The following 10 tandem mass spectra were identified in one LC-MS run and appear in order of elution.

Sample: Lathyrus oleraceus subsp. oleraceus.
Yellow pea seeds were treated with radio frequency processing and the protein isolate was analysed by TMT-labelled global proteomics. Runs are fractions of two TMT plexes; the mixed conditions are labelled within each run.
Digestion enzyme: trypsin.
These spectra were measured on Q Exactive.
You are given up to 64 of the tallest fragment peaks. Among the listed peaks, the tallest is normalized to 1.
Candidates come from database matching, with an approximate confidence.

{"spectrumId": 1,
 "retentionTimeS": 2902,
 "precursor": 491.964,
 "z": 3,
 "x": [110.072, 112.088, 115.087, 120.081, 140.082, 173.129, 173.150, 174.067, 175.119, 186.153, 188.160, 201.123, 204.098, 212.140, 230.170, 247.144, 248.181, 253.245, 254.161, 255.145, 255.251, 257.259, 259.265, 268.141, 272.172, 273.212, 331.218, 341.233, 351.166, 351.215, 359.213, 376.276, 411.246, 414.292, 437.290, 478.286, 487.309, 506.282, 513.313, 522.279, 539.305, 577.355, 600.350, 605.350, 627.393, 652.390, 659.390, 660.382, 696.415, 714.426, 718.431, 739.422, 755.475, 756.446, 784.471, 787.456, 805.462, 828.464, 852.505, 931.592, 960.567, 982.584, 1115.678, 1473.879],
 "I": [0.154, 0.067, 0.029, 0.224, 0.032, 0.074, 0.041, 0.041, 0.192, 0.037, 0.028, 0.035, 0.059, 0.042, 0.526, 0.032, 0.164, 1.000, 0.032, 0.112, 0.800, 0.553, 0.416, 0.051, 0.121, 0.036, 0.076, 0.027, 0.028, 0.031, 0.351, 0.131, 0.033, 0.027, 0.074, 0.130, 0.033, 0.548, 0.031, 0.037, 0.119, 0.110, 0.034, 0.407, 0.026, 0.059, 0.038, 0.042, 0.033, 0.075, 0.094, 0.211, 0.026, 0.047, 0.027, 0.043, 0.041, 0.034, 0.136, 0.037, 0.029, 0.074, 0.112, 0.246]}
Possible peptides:
1. [TMT6plex]-EFVLSLQRPR (prob. 0.99)
Labelled peaks: Imm-R-NH3 at 112.088, Imm-F at 120.081, y1 at 175.119, cleaved tag at 230.170, y2-H2O at 254.161, y2-NH3 at 255.145, y2 at 272.172, a1 at 331.218, b1 at 359.213, y3-NH3 at 411.246, a2 at 478.286, b2 at 506.282, y4-NH3 at 539.305, a3 at 577.355, b3 at 605.350, y5-NH3 at 652.390, b4 at 718.431, y6-NH3 at 739.422, y6 at 756.446, b5-H2O at 787.456, b5 at 805.462, y7-NH3 at 852.505, y9 at 1115.678, parent at 1473.879

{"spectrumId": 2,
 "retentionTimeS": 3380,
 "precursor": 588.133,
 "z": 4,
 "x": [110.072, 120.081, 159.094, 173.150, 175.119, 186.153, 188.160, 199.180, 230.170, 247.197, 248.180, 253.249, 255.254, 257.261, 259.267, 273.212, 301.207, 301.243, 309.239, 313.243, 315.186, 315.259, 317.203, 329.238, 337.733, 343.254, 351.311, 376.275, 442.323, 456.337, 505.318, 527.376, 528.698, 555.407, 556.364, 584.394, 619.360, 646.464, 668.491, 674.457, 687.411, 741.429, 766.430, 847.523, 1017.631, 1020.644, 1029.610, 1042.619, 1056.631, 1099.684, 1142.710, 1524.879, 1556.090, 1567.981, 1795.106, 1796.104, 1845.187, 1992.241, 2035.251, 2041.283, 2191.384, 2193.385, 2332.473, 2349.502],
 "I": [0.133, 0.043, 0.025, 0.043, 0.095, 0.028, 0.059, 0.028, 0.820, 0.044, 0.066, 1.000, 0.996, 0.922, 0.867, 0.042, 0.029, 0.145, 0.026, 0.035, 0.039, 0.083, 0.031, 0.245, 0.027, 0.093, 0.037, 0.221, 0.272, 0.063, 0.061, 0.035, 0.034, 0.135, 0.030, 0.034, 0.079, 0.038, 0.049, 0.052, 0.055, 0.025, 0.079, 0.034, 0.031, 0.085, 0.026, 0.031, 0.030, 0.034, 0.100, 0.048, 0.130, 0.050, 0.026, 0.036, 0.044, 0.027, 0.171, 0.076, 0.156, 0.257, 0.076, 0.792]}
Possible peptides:
1. [TMT6plex]-VLILNK[TMT6plex]FNEK[TMT6plex]SK[TMT6plex] (prob. 0.90)
Labelled peaks: Imm-F at 120.081, cleaved tag at 230.170, a1 at 301.243, b1 at 329.238, y1 at 376.275, b2 at 442.323, b3 at 555.407, b4 at 668.491, y7 at 1567.981, y9 at 1795.106, y9 13C at 1796.104, parent at 2349.502

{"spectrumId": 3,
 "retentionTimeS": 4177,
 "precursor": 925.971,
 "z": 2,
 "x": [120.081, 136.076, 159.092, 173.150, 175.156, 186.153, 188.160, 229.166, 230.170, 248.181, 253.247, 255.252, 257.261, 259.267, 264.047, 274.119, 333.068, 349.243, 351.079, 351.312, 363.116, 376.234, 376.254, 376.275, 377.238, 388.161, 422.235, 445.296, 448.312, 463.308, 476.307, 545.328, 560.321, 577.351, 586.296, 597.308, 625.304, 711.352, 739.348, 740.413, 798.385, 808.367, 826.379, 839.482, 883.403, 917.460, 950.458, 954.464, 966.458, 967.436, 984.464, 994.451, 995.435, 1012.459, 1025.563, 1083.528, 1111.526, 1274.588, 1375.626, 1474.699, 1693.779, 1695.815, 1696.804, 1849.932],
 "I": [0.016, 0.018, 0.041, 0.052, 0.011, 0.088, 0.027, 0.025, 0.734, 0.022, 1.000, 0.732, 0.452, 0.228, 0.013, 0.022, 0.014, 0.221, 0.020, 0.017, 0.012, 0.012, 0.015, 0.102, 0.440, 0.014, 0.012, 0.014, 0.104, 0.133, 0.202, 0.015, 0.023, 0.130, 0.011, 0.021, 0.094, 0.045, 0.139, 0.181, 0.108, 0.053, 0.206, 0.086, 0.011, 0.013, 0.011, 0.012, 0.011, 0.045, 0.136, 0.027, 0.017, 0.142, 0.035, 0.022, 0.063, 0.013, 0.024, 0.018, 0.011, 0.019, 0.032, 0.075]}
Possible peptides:
1. [+229.1629]-FVC[+45.9877]NSWVYNSK[+229.1629] (prob. 0.90)
Labelled peaks: Imm-F at 120.081, Imm-Y at 136.076, Imm-W at 159.092, cleaved tag at 230.170, int C[+45.9877]NS-H2O at 333.068, a1 at 349.243, int C[+45.9877]NS at 351.079, int VC[+45.9877]N at 363.116, y1 at 376.275, b1 at 377.238, int NSW at 388.161, y2-H2O at 445.296, a2 at 448.312, y2 at 463.308, b2 at 476.307, y3-NH3 at 560.321, y3 at 577.351, a3 at 597.308, b3 at 625.304, a4 at 711.352, b4 at 739.348, y4 at 740.413, a5 at 798.385, b5-H2O at 808.367, b5 at 826.379, y5 at 839.482, parent-NH3(2+) at 917.460, a6 at 984.464, b6-H2O at 994.451, b6-NH3 at 995.435, b6 at 1012.459, y6 at 1025.563, a7 at 1083.528, b7 at 1111.526, b8 at 1274.588, y9 at 1375.626, y10 at 1474.699

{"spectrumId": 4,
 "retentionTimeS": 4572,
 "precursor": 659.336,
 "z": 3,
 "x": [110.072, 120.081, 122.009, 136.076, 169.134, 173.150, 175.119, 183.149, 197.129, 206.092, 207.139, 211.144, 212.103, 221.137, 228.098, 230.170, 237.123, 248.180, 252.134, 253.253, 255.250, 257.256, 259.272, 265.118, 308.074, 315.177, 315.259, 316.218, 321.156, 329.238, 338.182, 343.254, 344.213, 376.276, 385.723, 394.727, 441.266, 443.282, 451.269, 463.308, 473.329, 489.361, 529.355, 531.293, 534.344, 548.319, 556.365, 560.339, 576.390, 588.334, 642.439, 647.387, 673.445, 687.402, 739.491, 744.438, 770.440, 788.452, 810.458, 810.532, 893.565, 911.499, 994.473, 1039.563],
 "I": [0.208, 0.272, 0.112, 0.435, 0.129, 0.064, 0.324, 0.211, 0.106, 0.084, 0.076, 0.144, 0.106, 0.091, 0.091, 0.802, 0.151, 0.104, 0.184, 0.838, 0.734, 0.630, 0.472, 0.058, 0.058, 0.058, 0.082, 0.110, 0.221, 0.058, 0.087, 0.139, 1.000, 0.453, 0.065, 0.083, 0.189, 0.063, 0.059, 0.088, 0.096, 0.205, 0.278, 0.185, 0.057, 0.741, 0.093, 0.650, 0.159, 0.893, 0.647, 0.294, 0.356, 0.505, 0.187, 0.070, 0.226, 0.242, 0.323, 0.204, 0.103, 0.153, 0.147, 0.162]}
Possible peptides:
1. [+229.1629]-NPFVTC[+45.9877]GATYVPIYR (prob. 0.90)
Labelled peaks: Imm-F at 120.081, Imm-Y at 136.076, int VP-CO at 169.134, y1 at 175.119, int PI-CO at 183.149, int VP at 197.129, int PI at 211.144, cleaved tag at 230.170, int TY-CO at 237.123, int TY at 265.118, int TC[+45.9877]G at 308.074, a1 at 316.218, y2-NH3 at 321.156, y2 at 338.182, b1 at 344.213, b2 at 441.266, y3 at 451.269, y4-NH3 at 531.293, y4 at 548.319, a3 at 560.339, b3 at 588.334, y5 at 647.387, b4 at 687.402, b5-H2O at 770.440, b5 at 788.452, y6 at 810.458, y7 at 911.499, b7 at 994.473, y9 at 1039.563

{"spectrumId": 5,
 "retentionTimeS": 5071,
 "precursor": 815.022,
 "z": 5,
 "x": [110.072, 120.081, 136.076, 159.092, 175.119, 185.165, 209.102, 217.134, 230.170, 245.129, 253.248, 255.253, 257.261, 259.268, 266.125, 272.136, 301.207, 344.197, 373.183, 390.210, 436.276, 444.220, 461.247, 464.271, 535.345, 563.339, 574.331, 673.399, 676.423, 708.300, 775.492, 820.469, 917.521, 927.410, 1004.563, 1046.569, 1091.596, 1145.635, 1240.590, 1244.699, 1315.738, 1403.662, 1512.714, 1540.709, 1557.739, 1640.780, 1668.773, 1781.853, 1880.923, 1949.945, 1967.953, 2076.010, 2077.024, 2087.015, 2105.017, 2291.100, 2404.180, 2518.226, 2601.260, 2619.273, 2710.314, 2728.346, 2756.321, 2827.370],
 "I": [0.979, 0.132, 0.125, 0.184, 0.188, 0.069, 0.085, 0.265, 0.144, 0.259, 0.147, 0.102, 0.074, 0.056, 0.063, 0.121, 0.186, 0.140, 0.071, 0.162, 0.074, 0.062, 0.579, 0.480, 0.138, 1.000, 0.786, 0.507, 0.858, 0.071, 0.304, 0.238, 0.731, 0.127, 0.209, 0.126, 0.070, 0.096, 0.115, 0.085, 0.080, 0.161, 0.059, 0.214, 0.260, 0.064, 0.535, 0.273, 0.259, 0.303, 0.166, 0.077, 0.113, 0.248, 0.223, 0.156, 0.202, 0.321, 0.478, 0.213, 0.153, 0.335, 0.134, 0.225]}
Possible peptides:
1. [+229.1629]-AYVIVNDSC[+45.9877]YHQLVSHWLNTHAVVEPFVIATNR (prob. 0.90)
Labelled peaks: Imm-H at 110.072, Imm-F at 120.081, Imm-Y at 136.076, Imm-W at 159.092, y1 at 175.119, int HA at 209.102, int PF-CO at 217.134, cleaved tag at 230.170, int PF at 245.129, int HQ at 266.125, y2-NH3 at 272.136, b1 at 301.207, int PFV at 344.197, y3-NH3 at 373.183, y3 at 390.210, a2 at 436.276, y4-NH3 at 444.220, y4 at 461.247, b2 at 464.271, a3 at 535.345, b3 at 563.339, y5 at 574.331, y6 at 673.399, b4 at 676.423, b5 at 775.492, y7 at 820.469, y8 at 917.521, b7 at 1004.563, y9 at 1046.569, b8 at 1091.596, y10 at 1145.635, b9 at 1240.590, y11 at 1244.699, y12 at 1315.738, b10 at 1403.662, a11 at 1512.714, b11 at 1540.709, a12 at 1640.780, b12 at 1668.773, b13 at 1781.853, b14 at 1880.923, b15-H2O at 1949.945, b15 at 1967.953, a16 at 2077.024, b16-H2O at 2087.015, b16 at 2105.017, b17 at 2291.100, b18 at 2404.180, b19 at 2518.226, b20-H2O at 2601.260, b20 at 2619.273, a21 at 2728.346, b21 at 2756.321, b22 at 2827.370

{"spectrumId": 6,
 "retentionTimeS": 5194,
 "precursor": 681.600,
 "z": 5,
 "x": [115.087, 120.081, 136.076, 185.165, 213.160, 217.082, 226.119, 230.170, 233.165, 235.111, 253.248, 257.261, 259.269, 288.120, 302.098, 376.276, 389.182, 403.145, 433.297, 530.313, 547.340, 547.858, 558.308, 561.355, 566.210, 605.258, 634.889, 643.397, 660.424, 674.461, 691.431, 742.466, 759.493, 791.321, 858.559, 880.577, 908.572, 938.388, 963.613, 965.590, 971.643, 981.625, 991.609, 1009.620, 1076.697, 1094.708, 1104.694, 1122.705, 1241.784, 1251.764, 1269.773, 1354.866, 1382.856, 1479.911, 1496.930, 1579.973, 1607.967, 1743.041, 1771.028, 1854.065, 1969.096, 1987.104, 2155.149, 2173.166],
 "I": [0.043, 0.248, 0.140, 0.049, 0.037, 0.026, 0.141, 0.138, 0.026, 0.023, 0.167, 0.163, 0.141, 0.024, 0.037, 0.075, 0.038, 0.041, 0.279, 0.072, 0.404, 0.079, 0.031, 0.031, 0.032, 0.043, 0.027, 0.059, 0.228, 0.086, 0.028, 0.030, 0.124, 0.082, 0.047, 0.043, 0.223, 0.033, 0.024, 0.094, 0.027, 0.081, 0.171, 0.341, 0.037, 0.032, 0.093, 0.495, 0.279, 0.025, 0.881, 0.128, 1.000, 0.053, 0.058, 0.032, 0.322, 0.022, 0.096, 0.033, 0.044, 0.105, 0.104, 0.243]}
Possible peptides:
1. [TMT6plex]-SK[TMT6plex]PHTLFLPQYTDADFILVVLNGK[TMT6plex] (prob. 0.99)
Labelled peaks: Imm-F at 120.081, Imm-Y at 136.076, int LV-CO at 185.165, int LV at 213.160, int TD at 217.082, int PQ at 226.119, cleaved tag at 230.170, int TDA at 288.120, int DAD at 302.098, y1 at 376.276, int PQY at 389.182, int TDAD at 403.145, y2 at 433.297, y3-NH3 at 530.313, y3 at 547.340, int PQYTD at 605.258, y4-NH3 at 643.397, y4 at 660.424, b2 at 674.461, y5-NH3 at 742.466, y5 at 759.493, y6 at 858.559, a4 at 880.577, b4 at 908.572, y7 at 971.643, a5 at 981.625, b5-H2O at 991.609, b5 at 1009.620, a6 at 1094.708, b6-H2O at 1104.694, b6 at 1122.705, a7 at 1241.784, b7-H2O at 1251.764, b7 at 1269.773, a8 at 1354.866, b8 at 1382.856, b9 at 1479.911, a10 at 1579.973, b10 at 1607.967, a11 at 1743.041, b11 at 1771.028, b12-H2O at 1854.065, b13-H2O at 1969.096, b13 at 1987.104, b15-H2O at 2155.149, b15 at 2173.166

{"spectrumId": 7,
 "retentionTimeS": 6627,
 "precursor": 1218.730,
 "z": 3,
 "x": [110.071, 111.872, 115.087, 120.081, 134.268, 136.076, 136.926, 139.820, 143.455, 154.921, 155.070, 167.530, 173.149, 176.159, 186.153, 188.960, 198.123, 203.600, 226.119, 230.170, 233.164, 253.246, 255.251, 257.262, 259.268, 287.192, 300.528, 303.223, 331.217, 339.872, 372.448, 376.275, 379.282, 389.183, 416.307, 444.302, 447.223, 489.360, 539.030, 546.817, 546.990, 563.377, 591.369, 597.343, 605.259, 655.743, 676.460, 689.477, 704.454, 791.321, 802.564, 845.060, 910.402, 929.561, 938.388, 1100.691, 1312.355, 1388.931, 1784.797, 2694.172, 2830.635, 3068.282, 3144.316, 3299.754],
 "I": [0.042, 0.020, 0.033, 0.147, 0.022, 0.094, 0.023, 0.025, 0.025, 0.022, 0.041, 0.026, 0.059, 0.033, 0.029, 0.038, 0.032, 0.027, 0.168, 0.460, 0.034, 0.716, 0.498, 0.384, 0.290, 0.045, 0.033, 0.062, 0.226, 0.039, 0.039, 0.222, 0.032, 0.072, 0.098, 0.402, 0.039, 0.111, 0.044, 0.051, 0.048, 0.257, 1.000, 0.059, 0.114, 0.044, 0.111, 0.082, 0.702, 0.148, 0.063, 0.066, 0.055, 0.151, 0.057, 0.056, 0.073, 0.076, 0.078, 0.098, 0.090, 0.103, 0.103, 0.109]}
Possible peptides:
1. [TMT6plex]-TLFLPQYTDADFILVVLSGK[TMT6plex]ATLTVLK[TMT6plex] (prob. 0.90)
Labelled peaks: Imm-F at 120.081, Imm-Y at 136.076, int PQ-CO at 198.123, int PQ at 226.119, cleaved tag at 230.170, a1 at 303.223, b1 at 331.217, y1 at 376.275, int PQY at 389.183, a2 at 416.307, b2 at 444.302, int ADFI at 447.223, y2 at 489.360, a3 at 563.377, b3 at 591.369, int PQYTD at 605.259, a4 at 676.460, y4 at 689.477, b4 at 704.454, y5 at 802.564, b6 at 929.561, y9 at 1388.931

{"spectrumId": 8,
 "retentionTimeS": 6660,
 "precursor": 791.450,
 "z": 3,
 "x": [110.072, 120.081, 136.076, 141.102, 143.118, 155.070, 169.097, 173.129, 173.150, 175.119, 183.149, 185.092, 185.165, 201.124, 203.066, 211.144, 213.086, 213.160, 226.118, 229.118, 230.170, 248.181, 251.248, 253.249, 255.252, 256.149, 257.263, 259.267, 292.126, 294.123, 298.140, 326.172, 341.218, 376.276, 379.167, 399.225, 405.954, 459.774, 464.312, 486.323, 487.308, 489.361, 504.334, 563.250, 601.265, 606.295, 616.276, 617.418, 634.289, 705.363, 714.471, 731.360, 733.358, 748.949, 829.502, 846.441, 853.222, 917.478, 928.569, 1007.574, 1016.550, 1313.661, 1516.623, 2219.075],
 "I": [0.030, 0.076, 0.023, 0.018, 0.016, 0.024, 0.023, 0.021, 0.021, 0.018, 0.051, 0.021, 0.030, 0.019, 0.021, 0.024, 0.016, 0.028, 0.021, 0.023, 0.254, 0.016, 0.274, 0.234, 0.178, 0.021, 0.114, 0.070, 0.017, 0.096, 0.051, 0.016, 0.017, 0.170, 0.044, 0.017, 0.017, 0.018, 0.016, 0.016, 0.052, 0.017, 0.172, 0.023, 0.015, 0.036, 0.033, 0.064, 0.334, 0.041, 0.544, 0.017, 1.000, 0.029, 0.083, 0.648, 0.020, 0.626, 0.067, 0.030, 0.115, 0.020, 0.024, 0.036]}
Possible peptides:
1. [+229.1629]-C[+45.9877]PSAVLAVLDSLVDPLQK[+229.1629] (prob. 0.90)
Labelled peaks: int SL-CO at 173.129, int PL-CO at 183.149, int PS at 185.092, int VL-CO at 185.165, int SL at 201.124, int DS at 203.066, int PL at 211.144, int DP at 213.086, int VL at 213.160, int LD at 229.118, cleaved tag at 230.170, int DPL at 326.172, y1 at 376.276, b1 at 379.167, int AVLD at 399.225, y2-H2O at 486.323, y2-NH3 at 487.308, y2 at 504.334, b3 at 563.250, a4 at 606.295, b4-H2O at 616.276, y3 at 617.418, b4 at 634.289, a5 at 705.363, y4 at 714.471, b5 at 733.358, y5 at 829.502, b6 at 846.441, b7 at 917.478, y6 at 928.569, b8 at 1016.550

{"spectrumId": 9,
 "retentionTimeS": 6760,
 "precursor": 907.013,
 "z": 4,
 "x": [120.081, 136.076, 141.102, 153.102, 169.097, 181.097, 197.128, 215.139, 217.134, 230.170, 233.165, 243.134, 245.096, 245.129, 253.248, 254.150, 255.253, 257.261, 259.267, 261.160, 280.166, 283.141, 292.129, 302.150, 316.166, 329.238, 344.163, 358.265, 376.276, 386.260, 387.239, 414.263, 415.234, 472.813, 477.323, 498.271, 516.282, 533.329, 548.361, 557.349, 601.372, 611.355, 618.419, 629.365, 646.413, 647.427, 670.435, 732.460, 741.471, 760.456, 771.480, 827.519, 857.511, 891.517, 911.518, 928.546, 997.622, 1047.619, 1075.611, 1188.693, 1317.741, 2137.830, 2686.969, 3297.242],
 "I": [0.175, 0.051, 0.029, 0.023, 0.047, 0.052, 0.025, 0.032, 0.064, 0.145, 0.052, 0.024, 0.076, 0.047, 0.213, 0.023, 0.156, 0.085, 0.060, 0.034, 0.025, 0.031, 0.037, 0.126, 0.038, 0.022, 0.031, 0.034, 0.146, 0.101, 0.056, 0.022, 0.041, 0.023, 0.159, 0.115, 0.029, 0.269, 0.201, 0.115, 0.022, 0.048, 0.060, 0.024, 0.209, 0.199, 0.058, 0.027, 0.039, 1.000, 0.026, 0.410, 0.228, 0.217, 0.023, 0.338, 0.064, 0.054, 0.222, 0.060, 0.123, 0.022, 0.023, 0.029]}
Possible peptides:
1. [TMT6plex]-GVFINPAFIEPFGLTLIEAAAYGLPM[Oxidation]VATK[TMT6plex] (prob. 0.90)
Labelled peaks: Imm-F at 120.081, Imm-Y at 136.076, int PA-CO at 141.102, int PA at 169.097, int LT-H2O at 197.128, int LT at 215.139, int PF-CO at 217.134, cleaved tag at 230.170, int FI-CO at 233.165, int IE at 243.134, int PM[Oxidation] at 245.096, int PF at 245.129, int FI at 261.160, int NPA at 283.141, int AYG at 292.129, int PFG at 302.150, int PAF at 316.166, int PM[Oxidation]V at 344.163, a2 at 358.265, y1 at 376.276, b2 at 386.260, int PFGL at 415.234, y2 at 477.323, int PFGLT at 516.282, b3 at 533.329, y3 at 548.361, a4 at 618.419, int PFGLTL at 629.365, b4 at 646.413, y4 at 647.427, a5 at 732.460, b5 at 760.456, y6-CH4SO at 827.519, b6 at 857.511, y6 at 891.517, b7-NH3 at 911.518, b7 at 928.546, y8-CH4SO at 997.622, a8 at 1047.619, b8 at 1075.611, b9 at 1188.693, b10 at 1317.741

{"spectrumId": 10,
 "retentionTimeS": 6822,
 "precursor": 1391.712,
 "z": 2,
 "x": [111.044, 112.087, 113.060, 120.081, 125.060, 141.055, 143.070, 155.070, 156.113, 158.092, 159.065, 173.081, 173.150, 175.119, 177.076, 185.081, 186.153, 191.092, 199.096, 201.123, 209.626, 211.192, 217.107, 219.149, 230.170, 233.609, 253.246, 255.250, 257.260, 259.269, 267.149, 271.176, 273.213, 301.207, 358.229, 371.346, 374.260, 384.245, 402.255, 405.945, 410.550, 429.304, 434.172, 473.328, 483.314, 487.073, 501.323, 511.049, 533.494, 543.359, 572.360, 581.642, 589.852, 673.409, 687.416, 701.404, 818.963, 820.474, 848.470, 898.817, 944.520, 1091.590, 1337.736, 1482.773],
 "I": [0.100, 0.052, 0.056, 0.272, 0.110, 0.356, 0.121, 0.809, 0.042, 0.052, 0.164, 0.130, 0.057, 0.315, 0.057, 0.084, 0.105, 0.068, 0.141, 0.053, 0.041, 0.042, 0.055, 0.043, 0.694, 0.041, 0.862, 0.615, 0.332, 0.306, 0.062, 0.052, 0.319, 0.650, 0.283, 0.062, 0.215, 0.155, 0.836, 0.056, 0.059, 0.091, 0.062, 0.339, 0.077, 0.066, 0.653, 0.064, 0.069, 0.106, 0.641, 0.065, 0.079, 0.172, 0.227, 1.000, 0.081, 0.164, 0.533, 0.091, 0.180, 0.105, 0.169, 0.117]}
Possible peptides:
1. [+229.1629]-ATVAEFFSTC[+45.9877]IFVFAGEGSALALR (prob. 0.90)
Labelled peaks: Imm-R-NH3 at 112.087, Imm-F at 120.081, y1-NH3 at 158.092, y1 at 175.119, int TV at 201.123, cleaved tag at 230.170, y2-NH3 at 271.176, a1 at 273.213, b1 at 301.207, a2 at 374.260, b2-H2O at 384.245, b2 at 402.255, a3 at 473.328, b3-H2O at 483.314, b3 at 501.323, y5 at 543.359, b4 at 572.360, a5 at 673.409, y7 at 687.416, b5 at 701.404, a6 at 820.474, b6 at 848.470, y10 at 944.520, y11 at 1091.590